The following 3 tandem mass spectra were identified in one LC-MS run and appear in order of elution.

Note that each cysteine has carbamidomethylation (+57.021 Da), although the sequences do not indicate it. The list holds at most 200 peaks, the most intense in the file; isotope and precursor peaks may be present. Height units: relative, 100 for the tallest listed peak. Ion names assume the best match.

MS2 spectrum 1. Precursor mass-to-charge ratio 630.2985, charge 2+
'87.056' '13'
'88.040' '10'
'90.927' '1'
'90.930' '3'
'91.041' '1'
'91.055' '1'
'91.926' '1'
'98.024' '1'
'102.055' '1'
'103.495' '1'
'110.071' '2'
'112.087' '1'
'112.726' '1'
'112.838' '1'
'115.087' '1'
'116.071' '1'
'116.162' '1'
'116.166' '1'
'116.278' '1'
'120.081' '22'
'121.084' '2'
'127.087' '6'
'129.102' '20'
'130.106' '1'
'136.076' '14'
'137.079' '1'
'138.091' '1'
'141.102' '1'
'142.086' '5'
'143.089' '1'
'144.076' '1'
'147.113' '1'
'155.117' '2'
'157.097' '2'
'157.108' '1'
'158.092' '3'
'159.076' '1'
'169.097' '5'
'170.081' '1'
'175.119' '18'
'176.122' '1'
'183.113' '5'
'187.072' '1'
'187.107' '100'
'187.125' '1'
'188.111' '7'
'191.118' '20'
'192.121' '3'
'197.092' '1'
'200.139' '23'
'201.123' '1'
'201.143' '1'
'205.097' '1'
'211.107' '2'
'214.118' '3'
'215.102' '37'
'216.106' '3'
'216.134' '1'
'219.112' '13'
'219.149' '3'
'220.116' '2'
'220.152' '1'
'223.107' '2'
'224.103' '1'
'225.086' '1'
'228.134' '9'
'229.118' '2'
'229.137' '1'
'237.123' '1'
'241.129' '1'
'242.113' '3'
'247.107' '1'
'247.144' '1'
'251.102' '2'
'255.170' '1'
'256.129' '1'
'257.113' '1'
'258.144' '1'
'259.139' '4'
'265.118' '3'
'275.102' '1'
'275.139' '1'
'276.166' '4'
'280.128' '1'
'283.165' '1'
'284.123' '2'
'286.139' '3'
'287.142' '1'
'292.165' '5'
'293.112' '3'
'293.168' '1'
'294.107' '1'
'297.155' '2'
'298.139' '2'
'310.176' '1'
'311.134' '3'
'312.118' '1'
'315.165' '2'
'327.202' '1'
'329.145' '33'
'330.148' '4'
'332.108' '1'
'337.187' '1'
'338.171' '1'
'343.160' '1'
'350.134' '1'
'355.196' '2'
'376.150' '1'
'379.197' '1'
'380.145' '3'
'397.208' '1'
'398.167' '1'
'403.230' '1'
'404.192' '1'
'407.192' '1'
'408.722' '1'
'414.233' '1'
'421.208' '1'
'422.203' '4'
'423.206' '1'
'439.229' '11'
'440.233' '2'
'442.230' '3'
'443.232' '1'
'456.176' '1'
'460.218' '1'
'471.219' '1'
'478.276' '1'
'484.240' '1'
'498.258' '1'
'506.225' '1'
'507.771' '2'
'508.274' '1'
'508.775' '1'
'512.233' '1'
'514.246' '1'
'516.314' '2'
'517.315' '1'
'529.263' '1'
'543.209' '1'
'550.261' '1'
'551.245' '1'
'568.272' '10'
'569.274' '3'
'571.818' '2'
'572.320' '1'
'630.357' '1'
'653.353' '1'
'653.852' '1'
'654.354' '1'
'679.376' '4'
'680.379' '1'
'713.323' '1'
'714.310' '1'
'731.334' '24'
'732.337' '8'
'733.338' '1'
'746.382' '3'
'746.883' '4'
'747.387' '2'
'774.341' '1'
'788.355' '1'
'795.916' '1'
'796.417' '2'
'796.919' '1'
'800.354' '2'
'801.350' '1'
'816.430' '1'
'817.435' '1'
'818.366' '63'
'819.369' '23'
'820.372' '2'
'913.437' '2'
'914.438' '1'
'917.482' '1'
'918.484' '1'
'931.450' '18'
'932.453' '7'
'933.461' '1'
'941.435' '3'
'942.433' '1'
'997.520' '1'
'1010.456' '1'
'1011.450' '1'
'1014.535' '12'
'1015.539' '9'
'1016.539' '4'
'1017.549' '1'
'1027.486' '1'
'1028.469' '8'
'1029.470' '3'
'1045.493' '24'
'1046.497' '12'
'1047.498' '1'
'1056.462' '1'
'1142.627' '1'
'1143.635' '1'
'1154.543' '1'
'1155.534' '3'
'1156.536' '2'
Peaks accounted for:
- 175.119: y1
- 276.166: y2
- 439.229: y3
- 568.272: y4
- 731.334: y5
- 818.366: y6
- 931.450: y7
- 1045.493: y8
- 215.102: b2
- 329.145: b3
- 442.230: b4
- 529.263: b5
- 157.108: y1-H2O
- 158.092: y1-NH3
- 259.139: y2-NH3
- 422.203: y3-NH3
- 550.261: y4-H2O
- 551.245: y4-NH3
- 713.323: y5-H2O
- 714.310: y5-NH3
- 800.354: y6-H2O
- 913.437: y7-H2O
- 1027.486: y8-H2O
- 1028.469: y8-NH3
- 514.246: y8-H2O^2
- 197.092: b2-H2O
- 311.134: b3-H2O
- 312.118: b3-NH3
- 512.233: b5-NH3
- 88.040: a1
- 187.107: a2
- 414.233: a4
- 183.113: internal LS-H2O
- 200.139: internal NL-CO
- 201.123: internal LS
- 214.118: internal VN
- 223.107: internal SY-CO
- 228.134: internal NL
- 237.123: internal YT-CO
- 247.107: internal YT-H2O
- 251.102: internal SY
- 265.118: internal YT
- 275.102: internal YE-H2O
- 293.112: internal YE
- 297.155: internal NLS-H2O
- 315.165: internal NLS
- 327.202: internal VNL
- 380.145: internal SYE
- 456.176: internal YEY
- 543.209: internal SYEY
- 87.056: N immonium
- 102.055: E immonium
- 112.087: R-NH3 immonium
- 136.076: Y immonium
- 137.079: Y immonium 13C
- 176.122: y1 13C
- 188.111: a2 13C
- 201.143: internal NL-CO 13C
- 216.106: b2 13C
- 229.137: internal NL 13C
- 330.148: b3 13C
- 423.206: y3-NH3 13C
- 440.233: y3 13C
- 443.232: b4 13C
- 569.274: y4 13C
- 732.337: y5 13C
- 733.338: y5 13C2
- 819.369: y6 13C
- 820.372: y6 13C2
- 914.438: y7-H2O 13C
- 932.453: y7 13C
- 933.461: y7 13C2
- 1029.470: y8-NH3 13C
- 1046.497: y8 13C
- 1047.498: y8 13C2
Best candidate: DVNLSYEYTR (99%)
Mods: none

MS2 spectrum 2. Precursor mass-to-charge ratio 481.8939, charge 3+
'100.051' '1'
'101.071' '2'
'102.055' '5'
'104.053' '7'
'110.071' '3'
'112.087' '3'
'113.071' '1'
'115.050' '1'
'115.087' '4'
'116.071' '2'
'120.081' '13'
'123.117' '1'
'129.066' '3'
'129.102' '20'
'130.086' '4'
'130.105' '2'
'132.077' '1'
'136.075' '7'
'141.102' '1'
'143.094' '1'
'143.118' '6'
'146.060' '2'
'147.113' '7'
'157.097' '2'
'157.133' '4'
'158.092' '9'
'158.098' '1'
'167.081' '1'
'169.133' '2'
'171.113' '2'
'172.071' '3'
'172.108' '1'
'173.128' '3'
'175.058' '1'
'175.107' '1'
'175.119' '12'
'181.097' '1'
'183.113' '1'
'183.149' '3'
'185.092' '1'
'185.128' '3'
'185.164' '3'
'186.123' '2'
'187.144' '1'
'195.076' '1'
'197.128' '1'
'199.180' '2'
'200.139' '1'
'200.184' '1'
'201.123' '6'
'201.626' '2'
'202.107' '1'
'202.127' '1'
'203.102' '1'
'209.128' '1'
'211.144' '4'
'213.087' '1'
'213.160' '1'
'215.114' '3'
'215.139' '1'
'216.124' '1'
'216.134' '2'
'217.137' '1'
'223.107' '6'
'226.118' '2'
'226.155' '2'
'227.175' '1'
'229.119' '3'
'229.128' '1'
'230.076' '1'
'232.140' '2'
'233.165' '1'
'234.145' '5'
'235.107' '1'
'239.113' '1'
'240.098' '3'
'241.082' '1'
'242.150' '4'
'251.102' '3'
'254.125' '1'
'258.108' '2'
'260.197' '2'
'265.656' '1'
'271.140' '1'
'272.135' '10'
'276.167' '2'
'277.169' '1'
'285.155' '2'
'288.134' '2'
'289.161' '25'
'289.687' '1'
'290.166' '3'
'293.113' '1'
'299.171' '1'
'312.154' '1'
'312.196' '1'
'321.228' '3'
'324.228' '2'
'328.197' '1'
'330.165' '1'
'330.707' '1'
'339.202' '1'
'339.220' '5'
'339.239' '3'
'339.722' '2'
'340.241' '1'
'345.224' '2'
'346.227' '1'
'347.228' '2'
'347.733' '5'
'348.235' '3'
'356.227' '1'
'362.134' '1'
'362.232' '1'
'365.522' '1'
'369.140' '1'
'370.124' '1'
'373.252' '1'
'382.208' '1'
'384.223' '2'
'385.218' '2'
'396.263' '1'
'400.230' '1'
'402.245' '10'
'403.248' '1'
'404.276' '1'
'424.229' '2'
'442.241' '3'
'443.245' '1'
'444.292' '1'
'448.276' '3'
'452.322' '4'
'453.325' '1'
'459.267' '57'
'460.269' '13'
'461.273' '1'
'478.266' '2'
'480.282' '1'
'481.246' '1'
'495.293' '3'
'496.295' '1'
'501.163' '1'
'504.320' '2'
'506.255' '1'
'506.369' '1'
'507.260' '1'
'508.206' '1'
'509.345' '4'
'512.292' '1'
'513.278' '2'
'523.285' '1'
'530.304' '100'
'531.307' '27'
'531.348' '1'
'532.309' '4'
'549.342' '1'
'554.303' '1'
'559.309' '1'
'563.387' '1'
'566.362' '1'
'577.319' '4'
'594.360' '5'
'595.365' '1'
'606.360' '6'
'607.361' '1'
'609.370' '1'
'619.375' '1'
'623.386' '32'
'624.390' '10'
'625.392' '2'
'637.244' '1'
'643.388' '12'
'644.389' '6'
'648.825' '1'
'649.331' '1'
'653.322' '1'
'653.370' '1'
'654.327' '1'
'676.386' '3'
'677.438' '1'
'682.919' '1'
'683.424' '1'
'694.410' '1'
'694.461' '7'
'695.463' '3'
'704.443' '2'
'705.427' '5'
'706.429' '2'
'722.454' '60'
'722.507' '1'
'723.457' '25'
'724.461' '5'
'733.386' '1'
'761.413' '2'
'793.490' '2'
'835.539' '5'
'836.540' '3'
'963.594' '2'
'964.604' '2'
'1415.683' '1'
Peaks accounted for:
- 147.113: y1
- 234.145: y2
- 347.228: y3
- 448.276: y4
- 577.319: y5
- 289.161: y5^2
- 676.386: y6
- 251.102: b2
- 508.206: b4
- 637.244: b5
- 129.102: y1-H2O
- 130.086: y1-NH3
- 216.134: y2-H2O
- 559.309: y5-H2O
- 362.134: b3-H2O
- 223.107: a2
- 101.071: Q immonium
- 102.055: E immonium
- 104.053: M immonium
- 136.075: Y immonium
- 130.105: y1-H2O 13C
Best candidate: SYEQEMVETLSK (90%)
Mods: none

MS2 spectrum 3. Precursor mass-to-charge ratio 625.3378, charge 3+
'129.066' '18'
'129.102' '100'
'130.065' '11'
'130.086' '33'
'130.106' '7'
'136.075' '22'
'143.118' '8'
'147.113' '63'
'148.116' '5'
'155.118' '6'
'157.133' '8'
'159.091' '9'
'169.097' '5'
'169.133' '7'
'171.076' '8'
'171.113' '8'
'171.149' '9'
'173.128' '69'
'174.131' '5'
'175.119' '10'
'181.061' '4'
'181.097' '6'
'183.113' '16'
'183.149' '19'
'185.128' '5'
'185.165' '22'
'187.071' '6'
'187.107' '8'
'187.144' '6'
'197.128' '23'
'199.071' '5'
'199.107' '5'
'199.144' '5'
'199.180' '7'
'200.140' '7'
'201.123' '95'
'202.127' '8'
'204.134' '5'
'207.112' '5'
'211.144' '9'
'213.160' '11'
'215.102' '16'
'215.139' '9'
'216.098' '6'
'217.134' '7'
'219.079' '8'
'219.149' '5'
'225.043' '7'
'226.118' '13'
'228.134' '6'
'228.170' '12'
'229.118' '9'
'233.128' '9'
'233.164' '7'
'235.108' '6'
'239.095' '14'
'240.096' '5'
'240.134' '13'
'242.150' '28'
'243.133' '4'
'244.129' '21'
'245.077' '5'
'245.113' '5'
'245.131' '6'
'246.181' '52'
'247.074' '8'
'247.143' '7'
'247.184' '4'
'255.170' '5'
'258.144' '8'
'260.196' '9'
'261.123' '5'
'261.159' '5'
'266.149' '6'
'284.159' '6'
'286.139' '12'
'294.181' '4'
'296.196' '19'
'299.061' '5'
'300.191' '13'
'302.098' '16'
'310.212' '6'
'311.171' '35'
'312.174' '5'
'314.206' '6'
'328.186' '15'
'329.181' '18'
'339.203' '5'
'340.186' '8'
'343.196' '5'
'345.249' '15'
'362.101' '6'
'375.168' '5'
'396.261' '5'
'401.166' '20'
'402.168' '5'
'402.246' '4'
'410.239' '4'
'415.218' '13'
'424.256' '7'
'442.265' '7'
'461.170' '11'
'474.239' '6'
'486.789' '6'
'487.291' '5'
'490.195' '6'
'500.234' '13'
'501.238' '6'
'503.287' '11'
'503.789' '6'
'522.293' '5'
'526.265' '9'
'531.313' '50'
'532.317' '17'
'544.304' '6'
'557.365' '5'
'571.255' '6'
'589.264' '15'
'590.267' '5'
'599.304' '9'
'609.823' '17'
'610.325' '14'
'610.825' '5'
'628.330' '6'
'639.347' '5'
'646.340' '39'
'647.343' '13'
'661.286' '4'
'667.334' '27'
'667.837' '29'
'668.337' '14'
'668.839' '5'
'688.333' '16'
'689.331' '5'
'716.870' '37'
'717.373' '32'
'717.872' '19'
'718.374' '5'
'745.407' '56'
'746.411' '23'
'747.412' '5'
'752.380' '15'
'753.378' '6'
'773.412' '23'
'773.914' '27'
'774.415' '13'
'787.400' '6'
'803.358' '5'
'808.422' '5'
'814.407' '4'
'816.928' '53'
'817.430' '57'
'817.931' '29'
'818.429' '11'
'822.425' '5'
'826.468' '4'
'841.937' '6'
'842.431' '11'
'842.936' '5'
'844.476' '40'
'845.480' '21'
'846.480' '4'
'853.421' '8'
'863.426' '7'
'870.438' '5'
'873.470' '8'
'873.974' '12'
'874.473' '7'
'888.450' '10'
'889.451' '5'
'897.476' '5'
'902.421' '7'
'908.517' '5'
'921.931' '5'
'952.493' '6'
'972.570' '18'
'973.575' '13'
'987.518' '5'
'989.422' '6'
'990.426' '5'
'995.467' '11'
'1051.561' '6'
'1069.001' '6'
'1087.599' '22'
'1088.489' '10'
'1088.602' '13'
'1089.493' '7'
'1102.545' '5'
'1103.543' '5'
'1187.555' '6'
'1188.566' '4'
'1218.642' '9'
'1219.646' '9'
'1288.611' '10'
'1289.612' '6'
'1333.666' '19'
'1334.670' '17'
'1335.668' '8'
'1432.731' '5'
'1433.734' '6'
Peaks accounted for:
- 147.113: y1
- 246.181: y2
- 345.249: y3
- 173.128: y3^2
- 531.313: y5
- 646.340: y6
- 745.407: y7
- 844.476: y8
- 972.570: y9
- 486.789: y9^2
- 1087.599: y10
- 544.304: y10^2
- 1218.642: y11
- 609.823: y11^2
- 1333.666: y12
- 667.334: y12^2
- 1432.731: y13
- 716.870: y13^2
- 773.412: y14^2
- 816.928: y15^2
- 873.470: y16^2
- 129.066: b2
- 242.150: b3
- 329.181: b4
- 442.265: b5
- 787.400: b8
- 902.421: b9
- 129.102: y1-H2O
- 130.086: y1-NH3
- 228.170: y2-H2O
- 628.330: y6-H2O
- 826.468: y8-H2O
- 808.422: y15-NH3^2
- 311.171: b4-H2O
- 424.256: b5-H2O
- 157.133: internal AL-CO
- 171.149: internal VV-CO
- 183.113: internal LS-H2O
- 185.128: internal AL
- 185.165: internal LV-CO
- 187.071: internal GE
- 187.107: internal VD-CO
- 199.144: internal VV
- 201.123: internal LS
- 213.160: internal LV
- 215.102: internal VD
- 219.079: internal DM-CO
- 229.118: internal EV
- 244.129: internal DK
- 247.074: internal DM
- 286.139: internal GEV
- 296.196: internal LSL-H2O
- 300.191: internal SLV
- 302.098: internal DGE
- 314.206: internal LSL
- 328.186: internal LVD
- 343.196: internal DKV
- 362.101: internal DMD
- 375.168: internal MDK
- 401.166: internal VDGE
- 415.218: internal SLVD
- 461.170: internal VDMD
- 474.239: internal MDKV
- 490.195: internal DMDK
- 130.106: y1-H2O 13C
- 148.116: y1 13C
- 202.127: internal LS 13C
- 245.131: internal DK 13C
- 247.184: y2 13C
- 312.174: b4-H2O 13C
- 402.168: internal VDGE 13C
- 487.291: y9^2 13C
- 532.317: y5 13C
- 610.325: y11^2 13C
- 610.825: y11^2 13C2
- 647.343: y6 13C
- 667.837: y12^2 13C
- 668.337: y12^2 13C2
- 668.839: y12^2 13C3
- 717.373: y13^2 13C
- 717.872: y13^2 13C2
- 718.374: y13^2 13C3
- 746.411: y7 13C
- 747.412: y7 13C2
- 773.914: y14^2 13C
- 774.415: y14^2 13C2
- 817.430: y15^2 13C
- 817.931: y15^2 13C2
- 818.429: y15^2 13C3
- 845.480: y8 13C
- 846.480: y8 13C2
- 873.974: y16^2 13C
- 874.473: y16^2 13C2
- 973.575: y9 13C
- 1088.602: y10 13C
- 1219.646: y11 13C
- 1334.670: y12 13C
- 1335.668: y12 13C2
- 1433.734: y13 13C
Best candidate: GALSLVDMDKVVDGEVVK (99%)
Mods: none

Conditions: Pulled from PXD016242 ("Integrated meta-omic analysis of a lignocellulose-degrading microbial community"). For digestion, trypsin was used. The measurements used Q Exactive as the mass spectrometer and HCD for fragmentation.